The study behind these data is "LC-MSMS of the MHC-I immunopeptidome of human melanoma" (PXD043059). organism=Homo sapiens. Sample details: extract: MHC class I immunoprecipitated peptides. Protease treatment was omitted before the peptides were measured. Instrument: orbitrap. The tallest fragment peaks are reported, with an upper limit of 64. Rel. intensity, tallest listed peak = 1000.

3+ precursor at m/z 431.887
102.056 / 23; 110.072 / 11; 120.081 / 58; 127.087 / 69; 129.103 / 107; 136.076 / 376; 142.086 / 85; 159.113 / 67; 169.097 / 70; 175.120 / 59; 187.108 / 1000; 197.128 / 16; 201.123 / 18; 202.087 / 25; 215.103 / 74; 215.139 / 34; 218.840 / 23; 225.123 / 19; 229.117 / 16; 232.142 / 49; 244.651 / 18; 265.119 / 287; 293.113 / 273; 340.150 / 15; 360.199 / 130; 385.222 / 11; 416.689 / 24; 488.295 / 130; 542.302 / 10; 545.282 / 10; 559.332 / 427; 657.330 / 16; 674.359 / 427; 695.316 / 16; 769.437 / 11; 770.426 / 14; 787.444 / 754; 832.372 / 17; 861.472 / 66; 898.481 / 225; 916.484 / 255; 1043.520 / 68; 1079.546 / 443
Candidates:
1) DVYELDAKQGR	almost certain
Modified residues: none
Chemical formula: C55H88N16O20
Theoretical neutral mass: 1292.6361 Da
Bonds covered: 9 of 10
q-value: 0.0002
From protein: Acid ceramidase (ASAH1, Q13510)
Protein positions: 303-313
Protein's organism: Homo sapiens
Measured neutral mass: 1292.639 Da
Assignments:
ion	m/z
immonium E	102.06
immonium Y	136.08
y(1)+	175.12
a(2)+	187.11
int. LD-CO	201.12
b(2)+	215.10
int. LD	229.12
y(2)+	232.14
y(4)++	244.65
int. YE-CO	265.12
int. YE	293.11
y(3)+	360.20
y(7)-H2O++	385.22
y(4)+	488.30
y(5)-NH3+	542.30
y(5)+	559.33
y(6)-NH3+	657.33
y(6)+	674.36
y(7)-H2O+	769.44
y(7)+	787.44
y(8)-H2O+	898.48
y(8)+	916.48
y(9)+	1079.55